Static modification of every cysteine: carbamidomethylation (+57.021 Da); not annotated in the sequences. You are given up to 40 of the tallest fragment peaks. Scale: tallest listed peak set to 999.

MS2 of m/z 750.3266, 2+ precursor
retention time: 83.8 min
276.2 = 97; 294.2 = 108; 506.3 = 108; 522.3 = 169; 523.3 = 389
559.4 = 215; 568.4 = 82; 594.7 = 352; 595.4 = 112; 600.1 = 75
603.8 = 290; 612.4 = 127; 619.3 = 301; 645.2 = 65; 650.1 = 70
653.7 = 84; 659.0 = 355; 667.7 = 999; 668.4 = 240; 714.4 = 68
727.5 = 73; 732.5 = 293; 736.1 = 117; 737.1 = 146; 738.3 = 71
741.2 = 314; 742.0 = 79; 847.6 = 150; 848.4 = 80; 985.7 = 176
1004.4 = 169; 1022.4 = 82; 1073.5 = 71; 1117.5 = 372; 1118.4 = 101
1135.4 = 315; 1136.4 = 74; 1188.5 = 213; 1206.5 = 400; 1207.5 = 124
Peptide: EQYFHDSDLAQF - 90%
PTMs: none | Molecular formula: C68H90N16O23 | Monoisotopic mass: 1498.6365 Da | Precursor mass error: +1.4 ppm | Bond coverage: 5 of 11 | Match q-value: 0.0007 | Source protein: Tripeptidyl-peptidase 1 (TPP1, O14773) | Residues: 232-243 | Stretches of unproven order: E1-F4, H5-D8
Ions assigned: y2-18 = 276.2, y2 = 294.2, b4 = 568.4, b10^2 = 603.8, b11^2 = 667.7, parent-18^2 = 741.2, b8-18 = 1004.4, b8 = 1022.4, b9-18 = 1117.5, b9 = 1135.4, b9 isotope = 1136.4, b10-18 = 1188.5, b10 = 1206.5, b10 isotope = 1207.5

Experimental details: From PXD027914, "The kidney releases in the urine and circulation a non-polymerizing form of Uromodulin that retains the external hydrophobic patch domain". This one is from Homo sapiens. Sample details: method: Orbitrap Fusion Lumos, chymotrypsin digest, CID. Protein cleavage by chymotrypsin. The peptide ions were fragmented by CID. Low-resolution MS/MS; allow 0.5 m/z on fragment masses.